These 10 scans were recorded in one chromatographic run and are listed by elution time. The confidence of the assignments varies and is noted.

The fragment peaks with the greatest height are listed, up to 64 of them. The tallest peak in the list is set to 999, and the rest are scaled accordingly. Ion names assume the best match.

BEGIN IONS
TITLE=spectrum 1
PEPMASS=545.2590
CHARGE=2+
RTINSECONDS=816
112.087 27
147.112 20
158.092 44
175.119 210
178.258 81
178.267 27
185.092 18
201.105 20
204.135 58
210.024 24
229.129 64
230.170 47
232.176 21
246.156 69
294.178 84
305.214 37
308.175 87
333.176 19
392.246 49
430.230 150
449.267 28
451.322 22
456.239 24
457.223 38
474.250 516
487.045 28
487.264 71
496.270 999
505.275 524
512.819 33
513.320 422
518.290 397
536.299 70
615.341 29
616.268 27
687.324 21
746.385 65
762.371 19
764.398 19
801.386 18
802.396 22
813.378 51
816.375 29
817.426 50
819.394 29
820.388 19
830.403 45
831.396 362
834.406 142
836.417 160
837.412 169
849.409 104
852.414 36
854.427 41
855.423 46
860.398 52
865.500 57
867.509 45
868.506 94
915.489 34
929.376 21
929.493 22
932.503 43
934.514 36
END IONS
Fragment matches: none made
Peptide matches: no reliable match

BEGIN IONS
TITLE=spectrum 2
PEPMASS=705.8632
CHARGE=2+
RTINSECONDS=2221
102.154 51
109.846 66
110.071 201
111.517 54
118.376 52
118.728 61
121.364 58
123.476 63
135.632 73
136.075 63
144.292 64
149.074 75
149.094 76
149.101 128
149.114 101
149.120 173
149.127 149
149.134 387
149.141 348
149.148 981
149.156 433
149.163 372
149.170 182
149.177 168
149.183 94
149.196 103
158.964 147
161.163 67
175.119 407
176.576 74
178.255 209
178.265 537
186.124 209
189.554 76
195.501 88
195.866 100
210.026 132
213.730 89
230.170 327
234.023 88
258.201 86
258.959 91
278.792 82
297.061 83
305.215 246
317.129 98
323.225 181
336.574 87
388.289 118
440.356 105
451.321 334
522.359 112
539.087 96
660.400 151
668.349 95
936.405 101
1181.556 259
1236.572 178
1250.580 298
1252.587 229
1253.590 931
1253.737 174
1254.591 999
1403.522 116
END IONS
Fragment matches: none made
Peptide matches: no peptide assigned

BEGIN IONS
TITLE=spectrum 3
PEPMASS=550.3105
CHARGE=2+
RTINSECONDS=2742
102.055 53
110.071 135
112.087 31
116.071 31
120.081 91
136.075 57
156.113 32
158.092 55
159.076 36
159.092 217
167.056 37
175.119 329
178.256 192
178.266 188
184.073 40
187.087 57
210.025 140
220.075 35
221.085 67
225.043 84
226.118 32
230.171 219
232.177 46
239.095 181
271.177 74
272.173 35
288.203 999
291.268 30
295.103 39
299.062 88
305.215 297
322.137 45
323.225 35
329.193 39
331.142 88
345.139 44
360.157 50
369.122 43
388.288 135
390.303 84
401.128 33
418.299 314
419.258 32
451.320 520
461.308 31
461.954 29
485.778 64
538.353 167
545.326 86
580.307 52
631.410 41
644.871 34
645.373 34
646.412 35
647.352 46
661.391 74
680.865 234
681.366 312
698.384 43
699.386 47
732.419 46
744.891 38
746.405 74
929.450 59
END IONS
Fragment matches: none made
Peptide matches: no reliable match

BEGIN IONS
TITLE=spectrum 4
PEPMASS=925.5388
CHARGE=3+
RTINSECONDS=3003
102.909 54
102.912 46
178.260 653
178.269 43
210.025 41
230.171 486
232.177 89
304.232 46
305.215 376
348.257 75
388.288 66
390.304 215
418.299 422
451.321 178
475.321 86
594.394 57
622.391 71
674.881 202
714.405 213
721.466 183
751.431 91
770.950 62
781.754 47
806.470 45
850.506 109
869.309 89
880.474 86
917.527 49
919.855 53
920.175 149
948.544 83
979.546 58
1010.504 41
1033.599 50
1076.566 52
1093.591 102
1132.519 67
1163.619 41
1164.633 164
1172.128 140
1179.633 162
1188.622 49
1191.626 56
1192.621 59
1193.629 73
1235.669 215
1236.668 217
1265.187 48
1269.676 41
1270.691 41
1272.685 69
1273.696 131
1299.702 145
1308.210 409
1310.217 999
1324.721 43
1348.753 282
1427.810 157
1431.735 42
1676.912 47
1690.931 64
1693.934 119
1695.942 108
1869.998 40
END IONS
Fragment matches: none made
Peptide matches: no peptide assigned

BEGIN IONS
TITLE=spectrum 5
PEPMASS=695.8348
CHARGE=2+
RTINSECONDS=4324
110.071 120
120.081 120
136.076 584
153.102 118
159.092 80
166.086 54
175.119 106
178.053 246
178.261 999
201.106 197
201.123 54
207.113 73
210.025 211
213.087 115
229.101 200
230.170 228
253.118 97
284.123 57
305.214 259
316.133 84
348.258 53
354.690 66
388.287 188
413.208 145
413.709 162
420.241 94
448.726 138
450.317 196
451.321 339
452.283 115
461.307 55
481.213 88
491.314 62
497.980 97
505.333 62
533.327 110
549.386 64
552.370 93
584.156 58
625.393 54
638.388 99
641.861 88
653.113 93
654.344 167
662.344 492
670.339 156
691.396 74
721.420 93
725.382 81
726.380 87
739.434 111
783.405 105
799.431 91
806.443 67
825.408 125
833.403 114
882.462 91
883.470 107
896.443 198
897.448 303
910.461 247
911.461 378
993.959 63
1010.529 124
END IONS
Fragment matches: none made
Peptide matches: unassigned

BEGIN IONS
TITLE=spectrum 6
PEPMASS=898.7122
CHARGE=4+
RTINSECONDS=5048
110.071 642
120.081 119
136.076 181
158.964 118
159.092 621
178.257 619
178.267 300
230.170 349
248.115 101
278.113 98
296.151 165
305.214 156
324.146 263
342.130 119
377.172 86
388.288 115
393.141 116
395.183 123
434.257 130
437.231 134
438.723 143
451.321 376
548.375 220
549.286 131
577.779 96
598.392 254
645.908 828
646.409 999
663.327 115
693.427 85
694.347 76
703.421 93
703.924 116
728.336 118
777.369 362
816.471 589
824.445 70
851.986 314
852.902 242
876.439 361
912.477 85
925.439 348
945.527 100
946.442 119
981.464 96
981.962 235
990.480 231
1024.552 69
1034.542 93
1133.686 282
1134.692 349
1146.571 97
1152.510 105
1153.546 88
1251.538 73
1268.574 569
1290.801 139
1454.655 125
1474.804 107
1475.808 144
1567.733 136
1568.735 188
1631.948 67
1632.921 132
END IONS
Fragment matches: y1 = 451.321; y2 = 598.392; y5 = 1290.801; y5++ = 645.908; y6++ = 703.421; y8 = 1631.948; y8++ = 816.471; y9++ = 851.986; b1 = 434.257; PED internal = 342.130; NYD internal = 393.141; HWA internal = 395.183; WIH internal = 437.231; PYK(+304.21) internal = 693.427; imm H = 110.071; imm F = 120.081; imm Y = 136.076; imm W = 159.092; tag ion = 305.214; y5++ isotope = 646.409; y6++ isotope = 703.924
Peptide matches: {"(+304.21)-ENNNVNYDWIHWAPEDPYK(+304.21)FK(+304.21)": "fair"}

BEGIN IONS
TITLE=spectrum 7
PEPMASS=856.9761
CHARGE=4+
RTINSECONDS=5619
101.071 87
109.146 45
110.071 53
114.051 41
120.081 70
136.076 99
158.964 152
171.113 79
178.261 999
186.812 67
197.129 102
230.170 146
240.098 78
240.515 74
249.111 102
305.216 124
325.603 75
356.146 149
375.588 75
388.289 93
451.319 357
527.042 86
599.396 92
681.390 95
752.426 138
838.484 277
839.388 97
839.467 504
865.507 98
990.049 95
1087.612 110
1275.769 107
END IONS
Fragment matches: none made
Peptide matches: unknown

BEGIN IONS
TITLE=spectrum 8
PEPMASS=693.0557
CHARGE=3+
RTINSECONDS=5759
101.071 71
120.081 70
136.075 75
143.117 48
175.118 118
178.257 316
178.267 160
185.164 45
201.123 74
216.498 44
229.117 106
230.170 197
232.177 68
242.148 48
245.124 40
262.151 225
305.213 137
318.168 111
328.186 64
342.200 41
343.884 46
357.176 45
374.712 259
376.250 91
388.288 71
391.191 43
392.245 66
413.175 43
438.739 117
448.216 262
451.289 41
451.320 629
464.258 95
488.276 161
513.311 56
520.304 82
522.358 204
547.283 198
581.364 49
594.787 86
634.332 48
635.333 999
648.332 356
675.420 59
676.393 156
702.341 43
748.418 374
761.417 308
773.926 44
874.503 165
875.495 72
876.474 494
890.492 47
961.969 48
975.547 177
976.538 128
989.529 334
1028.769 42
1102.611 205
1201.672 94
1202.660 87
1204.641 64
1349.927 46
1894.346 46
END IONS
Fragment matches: y1 = 175.118; y10 = 1201.672; b3 = 520.304; b4 = 635.333; b5 = 748.418; b6 = 876.474; DLQ internal = 357.176; imm Q = 101.071; tag ion = 305.213
Peptide matches: {"(+304.21)-GSADLQEDVVLMRALR": "tentative"}

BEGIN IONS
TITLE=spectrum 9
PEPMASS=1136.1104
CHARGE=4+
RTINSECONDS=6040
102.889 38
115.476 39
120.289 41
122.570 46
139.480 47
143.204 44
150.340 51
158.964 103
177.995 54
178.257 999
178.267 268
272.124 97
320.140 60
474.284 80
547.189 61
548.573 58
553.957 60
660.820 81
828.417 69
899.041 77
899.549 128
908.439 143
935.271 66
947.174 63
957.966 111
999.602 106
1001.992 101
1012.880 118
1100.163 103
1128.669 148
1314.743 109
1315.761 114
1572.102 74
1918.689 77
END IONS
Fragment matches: none made
Peptide matches: none found

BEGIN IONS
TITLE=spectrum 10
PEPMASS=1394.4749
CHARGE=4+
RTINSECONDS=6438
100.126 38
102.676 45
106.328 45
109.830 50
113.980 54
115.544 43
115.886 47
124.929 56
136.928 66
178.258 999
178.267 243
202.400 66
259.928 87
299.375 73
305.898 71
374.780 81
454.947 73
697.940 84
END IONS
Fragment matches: none made
Peptide matches: no reliable match

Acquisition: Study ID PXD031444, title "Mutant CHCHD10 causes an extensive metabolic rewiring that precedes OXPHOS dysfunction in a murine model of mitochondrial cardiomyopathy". Sample source (organism): Mus musculus. Experimental condition: material: heart. Proteins were subjected to digestion with trypsin. Measured on Orbitrap Fusion Lumos (HCD).